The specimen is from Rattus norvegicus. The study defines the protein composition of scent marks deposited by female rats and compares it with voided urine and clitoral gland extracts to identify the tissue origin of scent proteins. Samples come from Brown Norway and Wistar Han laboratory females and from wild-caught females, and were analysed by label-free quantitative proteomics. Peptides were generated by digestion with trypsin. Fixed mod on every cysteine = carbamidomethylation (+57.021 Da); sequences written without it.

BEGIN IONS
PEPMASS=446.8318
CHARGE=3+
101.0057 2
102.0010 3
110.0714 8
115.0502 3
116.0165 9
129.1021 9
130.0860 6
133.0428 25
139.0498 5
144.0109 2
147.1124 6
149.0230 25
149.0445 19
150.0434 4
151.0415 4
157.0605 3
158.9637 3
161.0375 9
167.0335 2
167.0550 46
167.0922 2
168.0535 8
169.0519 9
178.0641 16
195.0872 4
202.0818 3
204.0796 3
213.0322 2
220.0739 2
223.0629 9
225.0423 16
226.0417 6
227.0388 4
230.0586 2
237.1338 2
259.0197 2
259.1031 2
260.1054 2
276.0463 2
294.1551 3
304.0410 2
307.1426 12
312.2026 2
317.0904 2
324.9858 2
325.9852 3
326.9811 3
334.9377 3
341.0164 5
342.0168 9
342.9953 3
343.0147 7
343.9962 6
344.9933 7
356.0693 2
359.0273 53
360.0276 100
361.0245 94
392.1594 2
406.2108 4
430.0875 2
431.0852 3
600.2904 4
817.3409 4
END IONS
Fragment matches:
  133.0428 a1
  307.1426 y2
  129.1021 y1-H2O
  110.0714 immonium H
  147.1124 y1
  130.0860 y1-NH3
  600.2904 y5
  406.2108 y3
  817.3409 y7
Best match: CCSNGCGHVCK
Confidence in the match: fairly high
PTMs: only the fixed ones | Formula: C48H79N19O18S4 | Error: +0.2 ppm | Share of listed intensity explained: 12% | Bonds covered: 5 of 10 | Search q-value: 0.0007